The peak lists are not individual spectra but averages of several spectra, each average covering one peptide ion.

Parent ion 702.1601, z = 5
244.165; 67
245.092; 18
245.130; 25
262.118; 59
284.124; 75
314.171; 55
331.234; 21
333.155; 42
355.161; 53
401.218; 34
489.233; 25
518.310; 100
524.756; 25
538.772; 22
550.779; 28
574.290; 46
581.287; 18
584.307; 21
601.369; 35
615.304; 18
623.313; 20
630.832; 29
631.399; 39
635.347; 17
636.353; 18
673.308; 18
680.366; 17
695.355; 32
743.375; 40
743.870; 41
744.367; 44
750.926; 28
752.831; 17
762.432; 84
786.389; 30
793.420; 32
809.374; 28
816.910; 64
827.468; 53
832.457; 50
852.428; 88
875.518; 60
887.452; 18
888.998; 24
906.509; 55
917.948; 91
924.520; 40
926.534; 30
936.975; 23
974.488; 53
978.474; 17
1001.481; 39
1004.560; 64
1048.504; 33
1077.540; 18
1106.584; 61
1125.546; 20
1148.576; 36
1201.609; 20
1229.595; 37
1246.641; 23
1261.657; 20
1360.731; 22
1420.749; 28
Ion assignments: 331.23 is y3 +LAK, 1125.55 is y9, 743.38 is y12^2 +GFR, 816.91 is y13^2 +F, 852.43 is y14^2 +A, 917.95 is y15^2 +M, 974.49 is y16^2 +I, 314.17 is b3 +AEI, 1106.58 is b11, 695.36 is b14^2 +PAD, 284.12 is internal PAD, 355.16 is internal PADA, 743.87 is y12^2+i, 744.37 is y12^2+2i
First choice: AEIVAGSEHIVPADAVIMAFGFRPHNMEWLAK 90%
Modifications: none | Monoisotopic mass: 3505.7639 Da | Explained intensity: 31% | Organism: Escherichia coli

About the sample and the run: The sample material stems from Escherichia coli. Note that fragmentation was by HCD.